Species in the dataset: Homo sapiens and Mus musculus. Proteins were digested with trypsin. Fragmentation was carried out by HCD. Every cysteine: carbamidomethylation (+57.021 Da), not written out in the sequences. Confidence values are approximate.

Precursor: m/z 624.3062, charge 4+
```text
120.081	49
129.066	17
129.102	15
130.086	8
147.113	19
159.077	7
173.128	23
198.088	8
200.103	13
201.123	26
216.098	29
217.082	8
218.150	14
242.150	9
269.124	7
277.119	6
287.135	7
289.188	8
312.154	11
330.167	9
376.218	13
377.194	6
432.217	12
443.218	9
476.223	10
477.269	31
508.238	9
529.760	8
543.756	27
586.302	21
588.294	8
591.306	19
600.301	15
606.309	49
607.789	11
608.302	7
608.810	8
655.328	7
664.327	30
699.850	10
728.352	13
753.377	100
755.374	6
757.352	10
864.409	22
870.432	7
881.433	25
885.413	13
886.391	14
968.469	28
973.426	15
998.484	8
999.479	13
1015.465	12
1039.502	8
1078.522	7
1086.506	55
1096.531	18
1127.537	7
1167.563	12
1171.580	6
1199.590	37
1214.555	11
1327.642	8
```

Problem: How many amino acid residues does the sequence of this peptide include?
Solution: Residue count: 24.

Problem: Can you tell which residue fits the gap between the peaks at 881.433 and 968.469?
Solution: It works out to 87.036, which fits serine (S) (residue mass 87.032).

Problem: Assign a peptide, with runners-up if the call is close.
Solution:
1) LSELDDRADALQAGASQFETSAAK - 99%

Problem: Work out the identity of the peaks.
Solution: y1 (147.113), y2 (218.150), y3 (289.188), y4 (376.218), y5 (477.269), y6 (606.309), y7 (753.377), y7²⁺ (377.194), y8 (881.433), y9 (968.469), y10 (1039.502), y11 (1096.531), y12 (1167.563), b2 (201.123), b3 (330.167), b9 (1015.465), b9²⁺ (508.238), b10 (1086.506), b10²⁺ (543.756), b11 (1199.590), b11²⁺ (600.301), b12 (1327.642), b12²⁺ (664.327), b13²⁺ (699.850), b14²⁺ (728.352), y1-H2O (129.102), y1-NH3 (130.086), y6-H2O (588.294), y8-NH3 (864.409), y8-H2O²⁺ (432.217), y9-NH3²⁺ (476.223), y11-H2O (1078.522), b3-H2O (312.154), b12-H2O²⁺ (655.328), a2 (173.128), int AG (129.066), int AS (159.077), int SQ-H2O (198.088), int QA (200.103), int SQ (216.098), int SE (217.082), int LQ (242.150), int ASQ-H2O (269.124), int FE (277.119), int ASQ (287.135), immonium F (120.081)

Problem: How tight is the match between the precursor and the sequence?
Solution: The error is -1.1 ppm, given a calculated m/z of 624.3069.